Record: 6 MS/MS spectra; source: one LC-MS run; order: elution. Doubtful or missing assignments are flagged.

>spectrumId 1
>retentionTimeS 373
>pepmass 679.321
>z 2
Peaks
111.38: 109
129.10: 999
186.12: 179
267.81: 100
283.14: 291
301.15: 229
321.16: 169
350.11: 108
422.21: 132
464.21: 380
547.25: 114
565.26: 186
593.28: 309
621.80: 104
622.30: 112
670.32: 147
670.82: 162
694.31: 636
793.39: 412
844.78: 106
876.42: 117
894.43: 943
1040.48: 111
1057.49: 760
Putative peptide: DGKYTVTGNTC[Propionamide]K
Estimated confidence: 75%
Lower-ranked matches: something unlisted (prob. 25%)
Peak labels: 129.10 y1-H2O; 894.43 y8; 1057.49 y9; 694.31 y6; 793.39 y7; 464.21 b4; 283.14 b3-H2O; 301.15 b3; 565.26 b5; 186.12 internal GK; 321.16 y2; 670.82 prec-NH3++; 670.32 prec-H2O++; 422.21 y3; 876.42 y8-H2O; 547.25 b5-H2O; 622.30 y11++ 13C; 621.80 y11++

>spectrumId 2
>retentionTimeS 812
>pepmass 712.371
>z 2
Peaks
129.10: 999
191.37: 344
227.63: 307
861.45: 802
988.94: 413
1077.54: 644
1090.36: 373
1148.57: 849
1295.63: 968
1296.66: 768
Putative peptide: KFASEGSC[Propionamide]VIVGR
Estimated confidence: 35%
Lower-ranked matches: something unlisted (prob. 65%)
Peak labels: 1295.63 y12; 1148.57 y11; 861.45 y8; 1077.54 y10

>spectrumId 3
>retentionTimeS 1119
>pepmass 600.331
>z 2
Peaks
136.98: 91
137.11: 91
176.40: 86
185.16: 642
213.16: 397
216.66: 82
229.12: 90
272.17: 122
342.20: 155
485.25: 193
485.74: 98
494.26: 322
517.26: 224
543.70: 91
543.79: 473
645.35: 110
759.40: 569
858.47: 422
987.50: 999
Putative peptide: IVEVNKNMPR
Estimated confidence: 99%
Modifications: none; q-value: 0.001; Source protein: Butyryl-CoA:acetate CoA-transferase (CPZ25_020360, A0A4P9CD14)
Peak labels: 987.50 y8; 185.16 a2; 759.40 y6; 543.79 y9++; 858.47 y7; 213.16 b2; 494.26 y8++; 517.26 y4; 485.25 y8-H2O++; 342.20 b3; 272.17 y2; 645.35 y5; 485.74 y8-NH3++; 229.12 internal VE

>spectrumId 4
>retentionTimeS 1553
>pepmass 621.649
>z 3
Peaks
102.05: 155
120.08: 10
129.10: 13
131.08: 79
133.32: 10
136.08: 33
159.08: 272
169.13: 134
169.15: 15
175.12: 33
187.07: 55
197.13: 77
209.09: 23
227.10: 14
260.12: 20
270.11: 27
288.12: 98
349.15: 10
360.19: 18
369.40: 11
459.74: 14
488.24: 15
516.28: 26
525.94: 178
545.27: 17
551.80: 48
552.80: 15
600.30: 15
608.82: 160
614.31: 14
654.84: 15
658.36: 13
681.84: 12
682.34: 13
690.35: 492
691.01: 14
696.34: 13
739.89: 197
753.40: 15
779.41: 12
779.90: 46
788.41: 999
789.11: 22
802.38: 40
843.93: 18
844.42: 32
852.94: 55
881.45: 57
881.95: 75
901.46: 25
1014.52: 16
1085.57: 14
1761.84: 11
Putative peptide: TGEPVYNAIVWQC[Propionamide]RR
Estimated confidence: 70%
Lower-ranked matches: something unlisted (prob. 30%)
Peak labels: 788.41 y12++; 690.35 y10++; 159.08 b2; 739.89 y11++; 525.94 y12+++; 608.82 y9++; 102.05 E immonium; 169.13 internal PV-CO; 288.12 b3; 131.08 a2; 197.13 internal PV; 881.95 y14++ 13C; 881.45 y14++; 852.94 y13++; 187.07 internal GE; 551.80 y8++; 779.90 y12-NH3++; 802.38 y5-NH3; 175.12 y1; 136.08 Y immonium; 844.42 y13-NH3++; 270.11 b3-H2O; 516.28 y7++; 209.09 internal EP-H2O; 260.12 a3; 360.19 internal PVY; 843.93 y13-H2O++; 545.27 internal PVYNA; 1014.52 y7-NH3; 488.24 y3-NH3; 600.30 y9-NH3++; 459.74 y6++; 1085.57 y8-NH3; 227.10 internal EP; 658.36 internal PVYNAI; 681.84 y10-NH3++; 349.15 internal YNA

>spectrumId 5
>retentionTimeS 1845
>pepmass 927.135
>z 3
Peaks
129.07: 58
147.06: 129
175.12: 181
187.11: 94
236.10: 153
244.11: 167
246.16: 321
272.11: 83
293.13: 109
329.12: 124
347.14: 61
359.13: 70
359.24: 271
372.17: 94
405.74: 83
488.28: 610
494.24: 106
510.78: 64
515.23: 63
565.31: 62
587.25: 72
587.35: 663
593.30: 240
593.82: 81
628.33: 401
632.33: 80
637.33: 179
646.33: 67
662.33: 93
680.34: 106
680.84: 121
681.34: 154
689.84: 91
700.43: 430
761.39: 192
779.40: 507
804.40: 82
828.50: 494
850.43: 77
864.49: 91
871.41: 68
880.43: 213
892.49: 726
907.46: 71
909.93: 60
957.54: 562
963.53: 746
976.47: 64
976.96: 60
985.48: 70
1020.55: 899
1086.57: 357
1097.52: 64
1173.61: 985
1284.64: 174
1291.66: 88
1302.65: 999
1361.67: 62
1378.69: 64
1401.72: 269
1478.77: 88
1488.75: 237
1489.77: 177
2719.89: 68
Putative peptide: IGEGHVSVIAGPC[Propionamide]SVESEEQIVEIAR
Estimated confidence: 75%
Lower-ranked matches: something unlisted (prob. 25%)
Peak labels: 1302.65 y11; 1173.61 y10; 1020.55 b11; 963.53 b10; 892.49 b9; 587.35 y5; 488.28 y4; 957.54 y8; 779.40 b8; 828.50 y7; 700.43 y6; 1086.57 y9; 246.16 y2; 359.24 y3; 1401.72 y12; 593.30 b6; 1488.75 y13; 880.43 y15++; 761.39 b8-H2O; 175.12 y1; 637.33 b13-H2O++; 1284.64 y11-H2O; 244.11 internal PC[Propionamide]-CO; 681.34 b14-H2O++ 13C; 680.84 b14-H2O++; 680.34 b7; 494.24 b5; 187.11 internal VS; 662.33 b7-H2O; 864.49 a9; 689.84 b14++; 1291.66 b13; 272.11 internal PC[Propionamide]; 405.74 y7-H2O++; 587.25 internal PC[Propionamide]SVE; 871.41 y15-H2O++; 646.33 b13++; 510.78 b11++; 976.47 b19++; 1378.69 b14; 565.31 a6; 129.07 internal AG

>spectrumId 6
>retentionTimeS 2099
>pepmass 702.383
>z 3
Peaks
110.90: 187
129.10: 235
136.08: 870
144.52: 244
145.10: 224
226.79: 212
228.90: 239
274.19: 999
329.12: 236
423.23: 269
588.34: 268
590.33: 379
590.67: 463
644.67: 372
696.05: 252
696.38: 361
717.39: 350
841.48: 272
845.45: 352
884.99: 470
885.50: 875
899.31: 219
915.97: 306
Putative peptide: ATYPEKILETLQEKADVR as its M+1 isotope
Estimated confidence: 90%
Modifications: none; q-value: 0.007; Source protein: Indolepyruvate oxidoreductase subunit beta (CPZ25_002835, A0A4P9C4P7)
Peak labels: 274.19 y2; 885.50 y15++ 13C; 136.08 Y immonium; 884.99 y15++; 590.67 y15+++ 13C; 590.33 y15+++; 696.38 prec-NH3+++; 845.45 y7; 717.39 y6; 915.97 b16++; 423.23 y7++; 588.34 y5; 696.05 prec-H2O+++; 145.10 a2

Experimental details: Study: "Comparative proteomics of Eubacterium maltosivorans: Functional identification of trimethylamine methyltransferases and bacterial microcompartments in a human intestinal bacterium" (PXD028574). Sample: Eubacterium maltosivorans. Recorded for this sample: material: cells; medium: basal medium with 2.5 g/L peptone and 2.5 g/L yeast extract; time: late exponential phase. Enzymatic digestion was performed using trypsin. Mass spectrometer Orbitrap Exploris 480, fragmentation HCD.